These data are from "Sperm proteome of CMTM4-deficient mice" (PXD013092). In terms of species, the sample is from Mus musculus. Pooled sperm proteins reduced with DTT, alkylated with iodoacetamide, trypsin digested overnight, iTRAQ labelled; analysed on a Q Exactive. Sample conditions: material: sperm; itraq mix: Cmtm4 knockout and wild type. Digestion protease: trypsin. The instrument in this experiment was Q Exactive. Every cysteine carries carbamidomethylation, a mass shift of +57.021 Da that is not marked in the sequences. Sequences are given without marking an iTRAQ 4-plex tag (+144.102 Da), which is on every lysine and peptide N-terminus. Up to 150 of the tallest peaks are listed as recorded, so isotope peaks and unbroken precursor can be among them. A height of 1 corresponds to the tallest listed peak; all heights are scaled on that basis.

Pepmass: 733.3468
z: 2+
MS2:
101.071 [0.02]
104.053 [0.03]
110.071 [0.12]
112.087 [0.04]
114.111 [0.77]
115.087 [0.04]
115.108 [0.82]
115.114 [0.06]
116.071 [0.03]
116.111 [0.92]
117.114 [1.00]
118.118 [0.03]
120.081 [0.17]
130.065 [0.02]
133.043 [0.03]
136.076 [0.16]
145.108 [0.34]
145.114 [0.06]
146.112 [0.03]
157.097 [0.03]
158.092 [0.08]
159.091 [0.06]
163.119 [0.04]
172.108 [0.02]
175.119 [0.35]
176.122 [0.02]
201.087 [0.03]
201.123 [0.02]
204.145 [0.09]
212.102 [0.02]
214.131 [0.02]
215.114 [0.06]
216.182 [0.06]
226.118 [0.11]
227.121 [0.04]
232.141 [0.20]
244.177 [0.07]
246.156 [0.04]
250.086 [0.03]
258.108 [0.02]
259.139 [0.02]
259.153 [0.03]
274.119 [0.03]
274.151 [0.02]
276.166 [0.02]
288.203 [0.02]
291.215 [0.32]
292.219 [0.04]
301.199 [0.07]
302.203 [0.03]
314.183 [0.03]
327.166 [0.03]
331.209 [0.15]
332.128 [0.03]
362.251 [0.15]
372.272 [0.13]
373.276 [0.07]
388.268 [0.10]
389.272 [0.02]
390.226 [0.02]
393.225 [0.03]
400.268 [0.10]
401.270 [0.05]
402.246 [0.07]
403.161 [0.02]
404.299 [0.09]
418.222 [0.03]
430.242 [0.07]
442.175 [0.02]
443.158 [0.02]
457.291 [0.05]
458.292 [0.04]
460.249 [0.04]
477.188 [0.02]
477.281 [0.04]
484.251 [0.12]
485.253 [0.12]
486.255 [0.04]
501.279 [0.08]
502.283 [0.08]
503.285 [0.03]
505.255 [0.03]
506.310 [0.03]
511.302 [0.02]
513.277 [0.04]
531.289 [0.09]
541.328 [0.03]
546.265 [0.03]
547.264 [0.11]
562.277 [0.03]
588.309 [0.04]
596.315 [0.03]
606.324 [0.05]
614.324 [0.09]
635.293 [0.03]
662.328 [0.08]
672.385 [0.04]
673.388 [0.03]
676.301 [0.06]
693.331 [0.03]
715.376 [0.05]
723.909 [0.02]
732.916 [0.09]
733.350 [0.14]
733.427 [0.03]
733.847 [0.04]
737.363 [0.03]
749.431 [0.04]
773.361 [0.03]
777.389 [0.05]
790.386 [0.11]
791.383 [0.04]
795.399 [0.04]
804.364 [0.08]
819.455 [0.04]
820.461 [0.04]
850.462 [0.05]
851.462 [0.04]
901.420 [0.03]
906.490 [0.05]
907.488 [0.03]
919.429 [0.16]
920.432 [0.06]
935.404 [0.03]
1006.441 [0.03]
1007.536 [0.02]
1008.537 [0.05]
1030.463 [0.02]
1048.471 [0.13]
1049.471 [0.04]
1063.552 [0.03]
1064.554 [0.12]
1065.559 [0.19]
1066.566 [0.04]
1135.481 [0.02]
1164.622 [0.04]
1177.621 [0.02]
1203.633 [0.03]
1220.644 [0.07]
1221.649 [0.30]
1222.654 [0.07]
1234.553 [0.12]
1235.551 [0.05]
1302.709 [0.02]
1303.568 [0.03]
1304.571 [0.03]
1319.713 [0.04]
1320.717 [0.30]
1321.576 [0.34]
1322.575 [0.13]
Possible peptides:
* SWEEQMAEVGR - high
PTMs: only the fixed ones
Chemical formula: C59[13C]3H96N17[15N]O21S
Error: +0.1 ppm
Bonds covered: 10 of 10
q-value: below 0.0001
Source protein: Transcription factor A, mitochondrial (Tfam, P40630)
Location: 216-226
Stretches of unproven order: none
Fragment annotation: [(117.114, "tag reporter"), (116.111, "tag reporter"), (115.108, "tag reporter"), (114.111, "tag reporter"), (175.119, "y1"), (145.108, "intact tag"), (232.141, "b1"), (919.429, "y8"), (331.209, "y3"), (733.350, "precursor^2"), (1048.471, "y9"), (1234.553, "b9"), (547.264, "b3"), (790.386, "y7"), (204.145, "a1"), (531.289, "y5"), (158.092, "y1-NH3"), (804.364, "b5"), (662.328, "y6"), (115.114, "tag reporter"), (676.301, "b4"), (159.091, "imm W"), (920.432, "y8 isotope"), (215.114, "y2-NH3"), (1235.551, "b9 isotope"), (791.383, "y7 isotope"), (112.087, "imm R-NH3"), (460.249, "y4"), (733.847, "precursor^2 isotope"), (513.277, "y5-H2O"), (1049.471, "y9 isotope"), (118.118, "tag reporter isotope"), (935.404, "b6"), (773.361, "y7-NH3"), (332.128, "MAE internal"), (1006.441, "b7"), (146.112, "intact tag isotope"), (104.053, "imm M"), (418.222, "b2"), (314.183, "y3-NH3"), (901.420, "y8-H2O"), (1135.481, "b8"), (176.122, "y1 isotope"), (390.226, "a2"), (101.071, "imm Q"), (214.131, "y2-H2O"), (1030.463, "y9-H2O")]